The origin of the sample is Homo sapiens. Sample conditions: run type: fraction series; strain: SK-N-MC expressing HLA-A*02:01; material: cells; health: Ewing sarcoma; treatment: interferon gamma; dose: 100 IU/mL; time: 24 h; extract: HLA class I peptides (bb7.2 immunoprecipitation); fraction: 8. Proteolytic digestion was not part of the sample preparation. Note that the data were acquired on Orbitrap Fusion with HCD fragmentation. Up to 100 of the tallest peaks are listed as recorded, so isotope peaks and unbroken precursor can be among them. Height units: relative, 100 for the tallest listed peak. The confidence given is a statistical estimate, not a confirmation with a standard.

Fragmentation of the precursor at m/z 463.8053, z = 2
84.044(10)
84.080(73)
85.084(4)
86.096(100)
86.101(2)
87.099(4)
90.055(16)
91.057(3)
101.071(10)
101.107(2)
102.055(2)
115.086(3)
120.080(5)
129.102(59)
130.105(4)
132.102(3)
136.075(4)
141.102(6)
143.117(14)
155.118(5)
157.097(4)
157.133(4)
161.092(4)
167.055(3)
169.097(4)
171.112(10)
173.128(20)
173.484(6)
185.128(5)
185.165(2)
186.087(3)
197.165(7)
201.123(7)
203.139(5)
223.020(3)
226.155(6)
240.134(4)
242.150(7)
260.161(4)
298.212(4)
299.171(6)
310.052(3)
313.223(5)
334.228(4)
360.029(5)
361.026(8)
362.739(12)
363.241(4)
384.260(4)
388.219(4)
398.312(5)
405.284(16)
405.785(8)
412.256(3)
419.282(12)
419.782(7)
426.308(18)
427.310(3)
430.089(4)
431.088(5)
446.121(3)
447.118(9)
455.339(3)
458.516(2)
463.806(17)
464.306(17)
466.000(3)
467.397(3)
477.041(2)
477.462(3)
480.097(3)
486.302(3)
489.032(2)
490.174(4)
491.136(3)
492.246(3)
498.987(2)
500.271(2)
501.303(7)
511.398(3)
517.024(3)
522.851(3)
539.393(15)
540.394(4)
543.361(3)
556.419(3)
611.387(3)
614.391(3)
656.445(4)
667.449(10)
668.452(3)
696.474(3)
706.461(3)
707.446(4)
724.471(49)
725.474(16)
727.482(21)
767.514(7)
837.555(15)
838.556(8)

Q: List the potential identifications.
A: KAILQLGLA (0.90); KAILLQGLA (0.10)
Two adjacent residues could be the other way round.

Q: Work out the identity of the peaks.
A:
84.044	Q-NH3 immonium
84.080	K-NH3 immonium
85.084	K-NH3 immonium 13C
86.096	L/I immonium
87.099	L/I immonium 13C
90.055	y1
91.057	y1 13C
101.071	Q immonium
101.107	a1
185.128	y2-H2O
203.139	y2
242.150	y3-H2O
260.161	y3
298.212	internal AIL
299.171	internal QLG
313.223	b3
334.228	b6 2+
362.739	b7 2+
363.241	b7 2+ 13C
398.312	a4
412.256	internal LQLG
419.282	b8 2+
419.782	b8 2+ 13C
426.308	b4
427.310	b4 13C
463.806	p 2+
464.306	p 2+ 13C
501.303	y5
614.391	y6
667.449	b6
668.452	b6 13C
696.474	a7
706.461	b7-H2O
707.446	b7-NH3
724.471	b7
725.474	b7 13C
837.555	b8
838.556	b8 13C

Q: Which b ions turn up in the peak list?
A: b3, b4, b6, b7 and b8.